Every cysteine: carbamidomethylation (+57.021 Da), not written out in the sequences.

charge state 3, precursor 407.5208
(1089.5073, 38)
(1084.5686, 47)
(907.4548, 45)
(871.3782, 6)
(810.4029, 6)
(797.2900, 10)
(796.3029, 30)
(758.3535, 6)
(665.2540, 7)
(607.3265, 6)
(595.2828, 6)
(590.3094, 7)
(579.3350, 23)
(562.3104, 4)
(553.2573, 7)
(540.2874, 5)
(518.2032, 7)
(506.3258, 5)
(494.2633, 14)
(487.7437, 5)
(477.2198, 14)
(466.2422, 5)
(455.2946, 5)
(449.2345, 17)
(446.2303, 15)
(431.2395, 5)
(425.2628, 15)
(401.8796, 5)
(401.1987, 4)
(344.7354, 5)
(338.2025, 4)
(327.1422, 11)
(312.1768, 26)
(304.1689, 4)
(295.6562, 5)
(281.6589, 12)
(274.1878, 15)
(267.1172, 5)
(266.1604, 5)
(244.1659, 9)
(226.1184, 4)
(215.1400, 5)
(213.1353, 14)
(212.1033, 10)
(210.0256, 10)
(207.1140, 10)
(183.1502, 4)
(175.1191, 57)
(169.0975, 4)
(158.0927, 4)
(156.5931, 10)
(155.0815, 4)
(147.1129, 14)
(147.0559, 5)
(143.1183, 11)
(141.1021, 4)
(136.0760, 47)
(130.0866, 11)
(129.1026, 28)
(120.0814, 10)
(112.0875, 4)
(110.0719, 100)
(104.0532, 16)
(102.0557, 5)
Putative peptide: MDRDYDLHR, probability 99%
Molecular formula: C50H77N17O17S | Calculated monoisotopic mass: 1219.5404 Da | Precursor error: +0.1 ppm | Intensity explained: 44% | Backbone bonds with an ion: 7 of 8 | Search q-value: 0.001 | From protein: Hsp20/alpha crystallin superfamily protein (ACA1_209250, L8GZP5) | Protein positions: 39-47 | Precursor neutral mass: 1219.541 Da
Assigned peaks:
104.05: imm(M)
110.07: imm(H)
112.09: imm(R-NH3)
136.08: imm(Y)
156.59: y2++
158.09: y1-NH3
175.12: y1
213.14: y3++
312.18: y2
425.26: y3
487.74: y7++
518.20: b4
540.29: y4
796.30: b6
1089.51: y8

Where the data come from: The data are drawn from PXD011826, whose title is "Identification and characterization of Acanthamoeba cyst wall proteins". The sample derives from Acanthamoeba castellanii str. Neff. Experimental condition: strain: Neff; material: purified mature cyst walls. Proteolysis: trypsin.